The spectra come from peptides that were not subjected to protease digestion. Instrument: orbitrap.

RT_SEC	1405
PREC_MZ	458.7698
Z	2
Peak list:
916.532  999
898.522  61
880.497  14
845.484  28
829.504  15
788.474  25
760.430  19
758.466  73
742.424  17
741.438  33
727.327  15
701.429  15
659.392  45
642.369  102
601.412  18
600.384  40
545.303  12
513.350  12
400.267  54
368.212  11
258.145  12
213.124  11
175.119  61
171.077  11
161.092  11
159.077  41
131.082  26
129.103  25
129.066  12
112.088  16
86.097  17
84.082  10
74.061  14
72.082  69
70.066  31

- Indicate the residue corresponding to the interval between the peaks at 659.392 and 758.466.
  The gap is 99.074, which matches valine (V), residue mass 99.068.

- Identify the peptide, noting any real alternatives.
  SAVGTIGRR
Probability correct: 0.98

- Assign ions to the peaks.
  175.119,y1
659.392,y6
758.466,y7
829.504,y8
159.077,b2
258.145,b3
742.424,b8
642.369,y6-NH3
741.438,y7-NH3
131.082,a2
916.532,precursor
72.082,Imm-V
74.061,Imm-T
86.097,Imm-L/I
112.088,Imm-R-NH3

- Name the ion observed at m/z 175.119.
  It is y1 at m/z 175.119: the last residue (R), charge 1+.